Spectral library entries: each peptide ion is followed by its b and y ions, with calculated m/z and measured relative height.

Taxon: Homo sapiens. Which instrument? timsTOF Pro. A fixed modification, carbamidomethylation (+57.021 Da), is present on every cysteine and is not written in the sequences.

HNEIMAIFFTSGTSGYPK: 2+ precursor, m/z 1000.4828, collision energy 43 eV
252.109 (100.0) [b2]
381.152 (65.9) [b3]
464.250 (50.7) [y4]
494.236 (56.5) [b4]
696.313 (18.1) [b6]
796.384 (62.3) [y8]
809.397 (50.7) [b7]
897.431 (81.9) [y9]
956.466 (58.7) [b8]
1191.568 (79.7) [y11]
1375.689 (53.6) [y13]
1536.715 (42.7) [b14]
1619.814 (63.8) [y15]

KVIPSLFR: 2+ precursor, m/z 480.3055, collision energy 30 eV
435.271 (56.8) [y3]
522.303 (39.0) [y4]
619.356 (100.0) [y5]
732.440 (95.8) [y6]
785.492 (36.7) [b7]
831.509 (28.4) [y7]

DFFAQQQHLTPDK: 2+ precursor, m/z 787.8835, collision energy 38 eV
262.140 (100.0) [y2]
263.103 (54.9) [b2]
359.193 (49.7) [y3]
410.171 (60.6) [b3]
460.240 (97.9) [y4]
481.208 (34.2) [b4]
573.324 (47.7) [y5]
710.383 (32.6) [y6]
737.325 (53.4) [b6]
838.442 (31.1) [y7]
865.384 (34.2) [b7]
966.500 (23.3) [y8]
1094.559 (75.1) [y9]
1115.527 (15.0) [b9]
1165.596 (43.0) [y10]
1216.575 (36.8) [b10]
1312.664 (36.3) [y11]

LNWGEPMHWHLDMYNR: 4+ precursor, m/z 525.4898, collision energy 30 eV
289.162 (34.5) [y2]
414.214 (24.5) [b3]
452.225 (24.5) [y3]
474.721 (63.6) [y7++]
583.266 (38.7) [y4]
636.291 (100.0) [y9++]
698.293 (92.7) [y5]
701.811 (46.0) [y10++]
750.337 (41.0) [y11++]
811.377 (31.8) [y6]
814.858 (39.8) [y12++]
843.369 (31.4) [y13++]
948.436 (34.1) [y7]
1134.515 (60.2) [y8]
1271.574 (10.7) [y9]